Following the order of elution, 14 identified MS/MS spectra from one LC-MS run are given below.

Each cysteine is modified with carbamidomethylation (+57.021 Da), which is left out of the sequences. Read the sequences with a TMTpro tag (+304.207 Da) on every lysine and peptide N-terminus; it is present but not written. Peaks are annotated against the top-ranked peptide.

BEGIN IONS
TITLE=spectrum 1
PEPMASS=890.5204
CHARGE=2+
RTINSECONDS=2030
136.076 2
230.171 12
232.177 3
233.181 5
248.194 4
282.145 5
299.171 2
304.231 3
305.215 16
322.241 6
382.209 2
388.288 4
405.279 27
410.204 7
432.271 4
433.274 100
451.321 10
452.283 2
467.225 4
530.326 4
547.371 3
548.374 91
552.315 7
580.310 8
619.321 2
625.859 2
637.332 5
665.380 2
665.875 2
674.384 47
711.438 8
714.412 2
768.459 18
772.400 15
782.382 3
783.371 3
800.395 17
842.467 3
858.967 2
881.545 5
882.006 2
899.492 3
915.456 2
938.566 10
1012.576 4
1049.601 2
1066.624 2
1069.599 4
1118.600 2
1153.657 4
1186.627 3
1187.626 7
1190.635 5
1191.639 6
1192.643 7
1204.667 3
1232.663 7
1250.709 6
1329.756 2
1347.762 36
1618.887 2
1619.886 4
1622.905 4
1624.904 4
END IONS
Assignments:
* 136.08 = Y immonium
* 282.15 = int PPS
* 299.17 = int QGL
* 305.22 = whole tag
* 405.28 = a1
* 410.20 = int PPSQ
* 433.27 = b1
* 451.32 = y1
* 467.23 = int PPSQG
* 530.33 = b2
* 548.37 = y2
* 580.31 = int PPSQGL
* 625.86 = y9²⁺
* 665.38 = y10-H2O²⁺
* 665.88 = y10-NH3²⁺
* 674.38 = y10²⁺
* 711.44 = y3
* 714.41 = b4
* 768.46 = y4
* 842.47 = b5
* 881.55 = y5
* 882.01 = precursor-NH3²⁺
* 899.49 = b6
* 938.57 = y6
* 1012.58 = b7
* 1049.60 = y7-NH3
* 1066.62 = y7
* 1069.60 = b8
* 1153.66 = y8
* 1204.67 = a9
* 1232.66 = b9
* 1250.71 = y9
* 1329.76 = y10-H2O
* 1347.76 = y10
Suggested sequence: QPPSQGLGYPK, near certain
Organism: Homo sapiens

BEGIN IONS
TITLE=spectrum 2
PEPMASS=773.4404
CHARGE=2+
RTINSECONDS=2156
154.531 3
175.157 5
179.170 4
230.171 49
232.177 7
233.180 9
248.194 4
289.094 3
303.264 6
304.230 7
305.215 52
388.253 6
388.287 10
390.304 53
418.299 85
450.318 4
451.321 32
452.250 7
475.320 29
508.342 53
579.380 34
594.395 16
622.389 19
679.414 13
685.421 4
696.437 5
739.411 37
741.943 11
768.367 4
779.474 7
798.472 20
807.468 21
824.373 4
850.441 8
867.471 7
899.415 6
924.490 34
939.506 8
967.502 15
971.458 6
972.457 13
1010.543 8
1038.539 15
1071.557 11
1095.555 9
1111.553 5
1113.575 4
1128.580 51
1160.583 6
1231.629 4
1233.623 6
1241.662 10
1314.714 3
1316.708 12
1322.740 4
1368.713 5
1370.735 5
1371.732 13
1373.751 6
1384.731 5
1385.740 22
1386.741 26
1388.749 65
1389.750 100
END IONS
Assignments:
* 305.22 = whole tag
* 390.30 = a1
* 418.30 = b1
* 451.32 = y1
* 475.32 = b2
* 508.34 = y2
* 579.38 = y3
* 594.40 = a3
* 622.39 = b3
* 679.41 = b4
* 739.41 = y4
* 779.47 = a5
* 807.47 = b5
* 850.44 = y5-NH3
* 867.47 = y5
* 924.49 = y6
* 939.51 = a6
* 967.50 = b6
* 1010.54 = a7
* 1038.54 = b7
* 1071.56 = y7
* 1095.56 = b8
* 1111.55 = y8-NH3
* 1128.58 = y8
Suggested sequence: IGFGQCAGK, near certain
Organism: Homo sapiens

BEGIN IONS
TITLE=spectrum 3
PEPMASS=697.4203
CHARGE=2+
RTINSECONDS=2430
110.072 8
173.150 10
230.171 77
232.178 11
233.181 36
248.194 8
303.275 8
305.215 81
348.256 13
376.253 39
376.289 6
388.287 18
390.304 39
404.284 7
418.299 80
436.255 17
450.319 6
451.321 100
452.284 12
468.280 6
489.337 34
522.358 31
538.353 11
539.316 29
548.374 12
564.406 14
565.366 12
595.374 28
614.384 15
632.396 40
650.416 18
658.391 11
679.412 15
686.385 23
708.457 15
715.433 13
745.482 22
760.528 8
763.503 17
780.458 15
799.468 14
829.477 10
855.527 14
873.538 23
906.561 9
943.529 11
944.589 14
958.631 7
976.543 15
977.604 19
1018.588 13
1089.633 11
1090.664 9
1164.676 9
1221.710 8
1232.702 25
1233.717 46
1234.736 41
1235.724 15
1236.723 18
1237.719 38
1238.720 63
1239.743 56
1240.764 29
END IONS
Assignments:
* 305.22 = whole tag
* 348.26 = a1
* 376.25 = b1
* 451.32 = y1
* 538.35 = y2
* 539.32 = b2
* 595.37 = y3
* 658.39 = a3
* 686.39 = b3
* 708.46 = y4
* 799.47 = b4
* 855.53 = y5
* 943.53 = b6
* 1018.59 = y6
Suggested sequence: AYFLGSK, near certain
Organism: Homo sapiens

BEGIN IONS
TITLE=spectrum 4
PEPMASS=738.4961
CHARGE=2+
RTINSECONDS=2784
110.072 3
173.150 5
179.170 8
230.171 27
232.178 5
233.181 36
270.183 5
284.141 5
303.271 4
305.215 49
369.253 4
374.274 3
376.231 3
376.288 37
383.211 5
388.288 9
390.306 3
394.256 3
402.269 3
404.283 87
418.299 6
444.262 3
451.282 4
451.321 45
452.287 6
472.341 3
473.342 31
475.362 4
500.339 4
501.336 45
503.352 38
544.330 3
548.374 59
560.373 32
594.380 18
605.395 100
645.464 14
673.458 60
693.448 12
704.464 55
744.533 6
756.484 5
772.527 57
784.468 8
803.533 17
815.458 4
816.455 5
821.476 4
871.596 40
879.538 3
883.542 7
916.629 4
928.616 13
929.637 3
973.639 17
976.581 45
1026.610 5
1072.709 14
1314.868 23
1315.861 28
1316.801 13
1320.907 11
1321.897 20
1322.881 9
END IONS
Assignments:
* 270.18 = int VGL
* 305.22 = whole tag
* 369.25 = int VGLV
* 376.29 = a1
* 402.27 = y5²⁺
* 404.28 = b1
* 451.32 = y1
* 475.36 = a2
* 503.35 = b2
* 548.37 = y2
* 560.37 = b3
* 605.40 = y3
* 645.46 = a4
* 673.46 = b4
* 704.46 = y4
* 744.53 = a5
* 772.53 = b5
* 803.53 = y5
* 871.60 = b6
* 928.62 = b7
* 973.64 = y7
* 1072.71 = y8
Suggested sequence: VVGLVVGPK, near certain

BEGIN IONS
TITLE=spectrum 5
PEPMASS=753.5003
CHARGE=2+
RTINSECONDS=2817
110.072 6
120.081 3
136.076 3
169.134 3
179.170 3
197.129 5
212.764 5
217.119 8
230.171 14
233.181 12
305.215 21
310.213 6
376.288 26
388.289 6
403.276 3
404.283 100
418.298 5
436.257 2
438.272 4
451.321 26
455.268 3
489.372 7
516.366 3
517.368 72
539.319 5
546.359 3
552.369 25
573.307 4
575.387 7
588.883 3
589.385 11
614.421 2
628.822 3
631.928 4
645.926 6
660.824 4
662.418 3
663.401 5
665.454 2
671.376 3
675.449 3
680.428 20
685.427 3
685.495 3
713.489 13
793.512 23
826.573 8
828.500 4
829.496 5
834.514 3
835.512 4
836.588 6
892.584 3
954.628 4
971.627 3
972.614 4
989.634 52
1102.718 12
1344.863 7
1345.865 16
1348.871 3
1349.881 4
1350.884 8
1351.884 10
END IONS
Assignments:
* 169.13 = int PV-CO
* 197.13 = int PV
* 305.22 = whole tag
* 310.21 = int IPV
* 376.29 = a1
* 404.28 = b1
* 438.27 = int PVLQ
* 451.32 = y1
* 489.37 = a2
* 517.37 = b2
* 539.32 = int PVLQT
* 552.37 = y2
* 614.42 = b3
* 662.42 = y3-H2O
* 663.40 = y3-NH3
* 680.43 = y3
* 685.50 = a4
* 713.49 = b4
* 793.51 = y4
* 826.57 = b5
* 892.58 = y5
* 954.63 = b6
* 971.63 = y6-H2O
* 972.61 = y6-NH3
* 989.63 = y6
* 1102.72 = y7
Suggested sequence: VIPVLQTK, near certain
Organism: Homo sapiens

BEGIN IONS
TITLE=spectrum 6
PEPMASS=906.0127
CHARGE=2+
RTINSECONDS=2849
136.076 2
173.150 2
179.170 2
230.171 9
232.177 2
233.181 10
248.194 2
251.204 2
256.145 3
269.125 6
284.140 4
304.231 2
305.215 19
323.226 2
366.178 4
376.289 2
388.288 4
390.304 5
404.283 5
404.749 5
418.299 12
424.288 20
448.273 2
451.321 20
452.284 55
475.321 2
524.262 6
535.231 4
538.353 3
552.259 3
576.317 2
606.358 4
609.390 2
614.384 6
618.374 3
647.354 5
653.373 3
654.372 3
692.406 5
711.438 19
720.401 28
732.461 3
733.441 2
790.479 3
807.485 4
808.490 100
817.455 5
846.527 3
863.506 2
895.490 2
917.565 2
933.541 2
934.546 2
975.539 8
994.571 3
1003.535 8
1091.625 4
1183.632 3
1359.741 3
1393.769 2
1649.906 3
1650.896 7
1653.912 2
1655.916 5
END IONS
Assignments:
* 136.08 = Y immonium
* 256.15 = int PW-CO
* 269.13 = int PGN
* 284.14 = int PW
* 305.22 = whole tag
* 366.18 = int PGNP
* 424.29 = a1
* 451.32 = y1
* 452.28 = b1
* 552.26 = int PGNPW
* 606.36 = b3
* 614.38 = y2
* 692.41 = a4
* 711.44 = y3
* 720.40 = b4
* 790.48 = y4-H2O
* 808.49 = y4
* 817.46 = b5
* 975.54 = a6
* 994.57 = y5
* 1003.54 = b6
* 1091.63 = y6
* 1359.74 = y9
Suggested sequence: FPGNPWPPYK, near certain
Organism: Homo sapiens

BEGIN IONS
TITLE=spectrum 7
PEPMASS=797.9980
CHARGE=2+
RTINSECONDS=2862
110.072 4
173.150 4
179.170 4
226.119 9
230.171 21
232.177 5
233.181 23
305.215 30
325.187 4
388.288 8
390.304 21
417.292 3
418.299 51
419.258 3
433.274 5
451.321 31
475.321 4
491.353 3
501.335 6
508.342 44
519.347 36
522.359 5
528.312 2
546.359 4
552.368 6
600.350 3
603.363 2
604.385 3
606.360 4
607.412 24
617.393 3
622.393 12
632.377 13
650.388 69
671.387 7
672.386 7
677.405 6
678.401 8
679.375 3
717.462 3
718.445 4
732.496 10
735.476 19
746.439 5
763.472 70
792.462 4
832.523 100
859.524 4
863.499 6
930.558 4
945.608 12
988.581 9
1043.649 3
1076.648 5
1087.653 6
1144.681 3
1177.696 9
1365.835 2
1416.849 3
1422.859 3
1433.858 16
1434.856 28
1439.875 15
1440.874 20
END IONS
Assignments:
* 226.12 = int PQ
* 305.22 = whole tag
* 325.19 = int PQV
* 390.30 = a1
* 418.30 = b1
* 451.32 = y1
* 491.35 = a2
* 501.34 = b2-H2O
* 508.34 = y2
* 519.35 = b2
* 607.41 = y3
* 622.39 = a3
* 632.38 = b3-H2O
* 650.39 = b3
* 717.46 = y4-H2O
* 718.45 = y4-NH3
* 735.48 = y4
* 763.47 = b4
* 832.52 = y5
* 945.61 = y6
* 988.58 = b6
* 1076.65 = y7
* 1087.65 = b7
* 1144.68 = b8
* 1177.70 = y8
Suggested sequence: LTMLPQVGK, near certain
Organism: Homo sapiens

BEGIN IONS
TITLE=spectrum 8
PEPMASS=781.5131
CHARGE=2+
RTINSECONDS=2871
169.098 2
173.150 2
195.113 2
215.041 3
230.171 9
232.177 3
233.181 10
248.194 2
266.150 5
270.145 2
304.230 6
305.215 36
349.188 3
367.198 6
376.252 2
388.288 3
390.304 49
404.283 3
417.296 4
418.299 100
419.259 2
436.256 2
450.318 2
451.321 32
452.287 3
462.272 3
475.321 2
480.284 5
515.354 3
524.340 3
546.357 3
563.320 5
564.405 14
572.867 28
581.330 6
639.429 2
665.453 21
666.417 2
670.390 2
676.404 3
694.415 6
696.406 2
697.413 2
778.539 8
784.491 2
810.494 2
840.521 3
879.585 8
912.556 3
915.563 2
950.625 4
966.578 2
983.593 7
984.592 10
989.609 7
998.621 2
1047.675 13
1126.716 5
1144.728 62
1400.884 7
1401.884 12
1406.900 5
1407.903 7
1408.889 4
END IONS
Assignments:
* 169.10 = int PA
* 195.11 = int PP
* 266.15 = int PPA
* 270.15 = int PAT
* 305.22 = whole tag
* 367.20 = int PPAT
* 390.30 = a1
* 418.30 = b1
* 451.32 = y1
* 480.28 = int PPATL
* 515.35 = b2
* 524.34 = y7²⁺
* 564.41 = y2
* 572.87 = y8²⁺
* 581.33 = int PPATLT
* 665.45 = y3
* 778.54 = y4
* 784.49 = b5
* 879.59 = y5
* 950.63 = y6
* 998.62 = b7
* 1047.68 = y7
* 1126.72 = y8-H2O
* 1144.73 = y8
Suggested sequence: LPPATLTLK, near certain
Organism: Homo sapiens

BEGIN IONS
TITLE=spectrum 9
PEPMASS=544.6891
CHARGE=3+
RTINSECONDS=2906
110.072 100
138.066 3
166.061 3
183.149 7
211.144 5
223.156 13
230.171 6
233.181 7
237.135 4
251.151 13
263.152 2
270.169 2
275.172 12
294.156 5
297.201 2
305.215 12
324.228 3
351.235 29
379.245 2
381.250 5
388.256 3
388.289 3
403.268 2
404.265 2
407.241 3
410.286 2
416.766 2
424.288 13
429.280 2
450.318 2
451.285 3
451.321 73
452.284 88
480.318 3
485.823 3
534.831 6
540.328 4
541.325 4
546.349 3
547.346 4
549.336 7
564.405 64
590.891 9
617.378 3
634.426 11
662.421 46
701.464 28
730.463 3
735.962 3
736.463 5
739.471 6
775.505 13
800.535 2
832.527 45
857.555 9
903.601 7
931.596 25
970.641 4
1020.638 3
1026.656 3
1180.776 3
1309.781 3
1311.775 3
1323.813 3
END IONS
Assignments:
* 110.07 = H immonium
* 183.15 = int PI-CO
* 211.14 = int PI
* 223.16 = int HL-CO
* 237.14 = int VH
* 251.15 = int HL
* 294.16 = int GVH
* 305.22 = whole tag
* 324.23 = int PIL
* 351.24 = y3²⁺
* 381.25 = int PILG
* 407.24 = int LGVH
* 424.29 = a1
* 429.28 = y5²⁺
* 451.32 = y1
* 452.28 = b1
* 480.32 = int PILGV
* 485.82 = y6²⁺
* 534.83 = b7²⁺
* 549.34 = b2
* 564.41 = y2
* 590.89 = y8²⁺
* 617.38 = int PILGVH
* 634.43 = a3
* 662.42 = b3
* 701.46 = y3
* 775.51 = b4
* 800.54 = y4
* 832.53 = b5
* 857.56 = y5
* 903.60 = a6
* 931.60 = b6
* 970.64 = y6
* 1180.78 = y8
Suggested sequence: FPILGVHLK, near certain
Organism: Homo sapiens

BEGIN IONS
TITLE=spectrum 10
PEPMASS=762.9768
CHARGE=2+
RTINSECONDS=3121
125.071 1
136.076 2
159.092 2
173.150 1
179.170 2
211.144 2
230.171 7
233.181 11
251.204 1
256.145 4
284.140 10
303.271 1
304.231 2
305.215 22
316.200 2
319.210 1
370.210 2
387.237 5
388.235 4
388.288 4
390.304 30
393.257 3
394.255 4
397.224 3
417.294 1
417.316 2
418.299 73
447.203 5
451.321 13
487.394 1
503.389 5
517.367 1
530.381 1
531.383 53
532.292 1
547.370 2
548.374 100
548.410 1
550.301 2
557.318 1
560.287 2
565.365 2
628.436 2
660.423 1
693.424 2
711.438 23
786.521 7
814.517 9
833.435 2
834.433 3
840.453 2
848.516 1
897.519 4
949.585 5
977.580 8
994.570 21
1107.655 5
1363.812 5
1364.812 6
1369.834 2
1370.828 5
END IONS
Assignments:
* 136.08 = Y immonium
* 159.09 = W immonium
* 211.14 = int LP
* 256.15 = int PW-CO
* 284.14 = int PW
* 305.22 = whole tag
* 390.30 = a1
* 397.22 = int LPW
* 418.30 = b1
* 447.20 = int PWY
* 451.32 = y1
* 503.39 = a2
* 531.38 = b2
* 548.37 = y2
* 560.29 = int LPWY
* 628.44 = b3
* 693.42 = y3-H2O
* 711.44 = y3
* 786.52 = a4
* 814.52 = b4
* 897.52 = y4
* 949.59 = a5
* 977.58 = b5
* 994.57 = y5
* 1107.66 = y6
Suggested sequence: ILPWYPK, near certain
Organism: Homo sapiens

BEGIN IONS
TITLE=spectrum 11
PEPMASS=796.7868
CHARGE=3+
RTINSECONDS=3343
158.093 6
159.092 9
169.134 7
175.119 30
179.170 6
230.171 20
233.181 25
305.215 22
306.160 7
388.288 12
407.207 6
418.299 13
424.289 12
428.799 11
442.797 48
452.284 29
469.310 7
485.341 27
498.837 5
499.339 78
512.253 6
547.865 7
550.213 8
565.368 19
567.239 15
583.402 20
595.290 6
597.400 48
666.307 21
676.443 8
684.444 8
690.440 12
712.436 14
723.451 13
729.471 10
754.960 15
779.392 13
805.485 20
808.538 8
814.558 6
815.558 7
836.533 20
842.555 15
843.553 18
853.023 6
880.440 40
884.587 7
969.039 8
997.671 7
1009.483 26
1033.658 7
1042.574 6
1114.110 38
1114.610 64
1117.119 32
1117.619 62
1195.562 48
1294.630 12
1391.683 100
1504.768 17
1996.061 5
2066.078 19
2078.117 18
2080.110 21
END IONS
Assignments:
* 158.09 = y1-NH3
* 159.09 = W immonium
* 175.12 = y1
* 305.22 = whole tag
* 306.16 = y2
* 407.21 = y3
* 424.29 = a1
* 442.80 = b2²⁺
* 452.28 = b1
* 499.34 = b3²⁺
* 512.25 = int PVWE
* 547.87 = b4²⁺
* 550.21 = y4-NH3
* 567.24 = y4
* 597.40 = b5²⁺
* 666.31 = y5
* 690.44 = b6²⁺
* 754.96 = b7²⁺
* 779.39 = y6
* 805.49 = b8²⁺
* 853.02 = b9-H2O²⁺
* 880.44 = y7
* 884.59 = b2
* 969.04 = y13²⁺
* 997.67 = b3
* 1009.48 = y8
* 1195.56 = y9
* 1294.63 = y10
* 1391.68 = y11
* 1504.77 = y12
Suggested sequence: FKLPVWETIVCTMR, near certain
Organism: Homo sapiens

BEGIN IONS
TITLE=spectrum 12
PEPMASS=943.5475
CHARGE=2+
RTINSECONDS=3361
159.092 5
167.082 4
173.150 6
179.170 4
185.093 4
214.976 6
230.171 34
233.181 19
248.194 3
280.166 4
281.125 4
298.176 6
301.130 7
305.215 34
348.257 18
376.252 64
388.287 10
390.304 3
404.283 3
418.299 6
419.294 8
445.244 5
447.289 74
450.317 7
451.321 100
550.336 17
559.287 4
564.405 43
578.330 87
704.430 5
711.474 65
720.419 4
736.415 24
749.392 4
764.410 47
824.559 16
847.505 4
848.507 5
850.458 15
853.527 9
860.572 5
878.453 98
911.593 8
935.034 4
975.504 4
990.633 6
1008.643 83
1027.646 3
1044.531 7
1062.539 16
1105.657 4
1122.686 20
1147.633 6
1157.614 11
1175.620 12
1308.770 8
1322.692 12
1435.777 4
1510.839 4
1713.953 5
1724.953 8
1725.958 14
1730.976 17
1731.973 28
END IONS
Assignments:
* 159.09 = W immonium
* 167.08 = int PS-H2O
* 185.09 = int PS
* 280.17 = int PSI-H2O
* 298.18 = int PSI
* 301.13 = int WN
* 305.22 = whole tag
* 348.26 = a1
* 376.25 = b1
* 419.29 = a2
* 445.24 = int PSIF
* 447.29 = b2
* 451.32 = y1
* 550.34 = a3
* 564.41 = y2
* 578.33 = b3
* 711.47 = y3
* 736.42 = a4
* 764.41 = b4
* 824.56 = y4
* 850.46 = a5
* 878.45 = b5
* 911.59 = y5
* 935.03 = precursor-NH3²⁺
* 975.50 = b6
* 990.63 = y6-H2O
* 1008.64 = y6
* 1044.53 = b7-H2O
* 1062.54 = b7
* 1105.66 = y7-NH3
* 1122.69 = y7
* 1147.63 = a8
* 1157.61 = b8-H2O
* 1175.62 = b8
* 1308.77 = y8
* 1322.69 = b9
* 1435.78 = b10
* 1510.84 = y10
Suggested sequence: AAMWNPSIFLK, near certain
Organism: Homo sapiens

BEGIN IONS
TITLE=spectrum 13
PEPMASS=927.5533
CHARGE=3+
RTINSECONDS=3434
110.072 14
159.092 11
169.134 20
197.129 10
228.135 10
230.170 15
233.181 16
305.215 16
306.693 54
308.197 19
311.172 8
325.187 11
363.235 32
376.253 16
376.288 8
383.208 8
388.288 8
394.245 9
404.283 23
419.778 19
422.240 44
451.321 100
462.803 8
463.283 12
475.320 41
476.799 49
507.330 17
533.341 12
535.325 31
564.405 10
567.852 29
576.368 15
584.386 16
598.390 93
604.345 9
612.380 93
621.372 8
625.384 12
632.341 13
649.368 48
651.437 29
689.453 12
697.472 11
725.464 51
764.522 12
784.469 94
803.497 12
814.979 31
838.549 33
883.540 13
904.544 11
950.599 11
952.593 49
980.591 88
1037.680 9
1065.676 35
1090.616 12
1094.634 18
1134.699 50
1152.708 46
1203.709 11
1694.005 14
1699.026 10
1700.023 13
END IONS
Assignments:
* 110.07 = H immonium
* 159.09 = W immonium
* 169.13 = int PV-CO
* 197.13 = int PV
* 228.14 = int LN
* 305.22 = whole tag
* 306.69 = b3²⁺
* 308.20 = int PPL
* 311.17 = int NPV
* 325.19 = int PLN
* 363.24 = b4²⁺
* 376.29 = a1
* 383.21 = int PVW
* 404.28 = b1
* 419.78 = b5²⁺
* 422.24 = int PPLN
* 451.32 = y1
* 475.32 = b2
* 476.80 = b6²⁺
* 533.34 = b7²⁺
* 535.33 = int PPLNL
* 567.85 = b8-H2O²⁺
* 584.39 = a3
* 598.39 = y2
* 612.38 = b3
* 625.38 = b9²⁺
* 649.37 = int PPLNLN
* 697.47 = a4
* 725.46 = b4
* 784.47 = y3
* 814.98 = y11²⁺
* 838.55 = b5
* 883.54 = y4
* 952.59 = b6
* 980.59 = y5
* 1037.68 = a7
* 1065.68 = b7
* 1094.63 = y6
* 1134.70 = b8-H2O
* 1152.71 = b8
Suggested sequence: VAHILNISPPLNLNPVWFK, near certain
Organism: Homo sapiens

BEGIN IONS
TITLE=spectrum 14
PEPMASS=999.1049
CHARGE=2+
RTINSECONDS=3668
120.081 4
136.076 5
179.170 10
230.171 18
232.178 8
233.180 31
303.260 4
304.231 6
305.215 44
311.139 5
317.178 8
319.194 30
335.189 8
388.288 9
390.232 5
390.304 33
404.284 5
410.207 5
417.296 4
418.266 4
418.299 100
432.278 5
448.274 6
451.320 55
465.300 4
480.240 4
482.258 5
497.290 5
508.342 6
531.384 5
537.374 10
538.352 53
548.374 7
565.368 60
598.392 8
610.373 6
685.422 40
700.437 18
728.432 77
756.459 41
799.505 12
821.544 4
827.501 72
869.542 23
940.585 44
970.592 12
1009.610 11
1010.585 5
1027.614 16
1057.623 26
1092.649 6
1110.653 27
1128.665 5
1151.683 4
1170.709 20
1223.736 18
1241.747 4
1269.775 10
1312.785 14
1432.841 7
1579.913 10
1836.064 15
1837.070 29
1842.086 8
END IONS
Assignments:
* 120.08 = F immonium
* 136.08 = Y immonium
* 305.22 = whole tag
* 311.14 = int FY
* 390.30 = a1
* 410.21 = int FYV
* 418.30 = b1
* 451.32 = y1
* 537.37 = a2
* 538.35 = y2
* 565.37 = b2
* 685.42 = y3
* 700.44 = a3
* 728.43 = b3
* 756.46 = y4
* 799.51 = a4
* 827.50 = b4
* 869.54 = y5
* 940.59 = b5
* 970.59 = y6
* 1009.61 = b6-H2O
* 1027.61 = b6
* 1057.62 = y7
* 1110.65 = b7-H2O
* 1128.67 = b7
* 1170.71 = y8
* 1223.74 = b8-H2O
* 1241.75 = b8
* 1269.78 = y9
* 1312.79 = b9
* 1432.84 = y10
* 1579.91 = y11
Suggested sequence: LFYVLSTLAFSK, near certain
Organism: Homo sapiens

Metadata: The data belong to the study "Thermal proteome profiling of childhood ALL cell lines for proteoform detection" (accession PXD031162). Sample from Homo sapiens. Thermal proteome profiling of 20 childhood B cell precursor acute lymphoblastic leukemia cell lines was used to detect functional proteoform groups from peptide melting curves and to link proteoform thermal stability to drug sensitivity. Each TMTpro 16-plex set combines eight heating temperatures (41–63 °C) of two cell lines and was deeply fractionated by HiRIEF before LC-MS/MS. Sample conditions: material: cells; health: childhood B cell precursor acute lymphoblastic leukemia; extract: soluble protein after heat treatment; fraction: 56. Enzyme used for proteolysis: trypsin. Instrument: Q Exactive HF; fragmentation: HCD.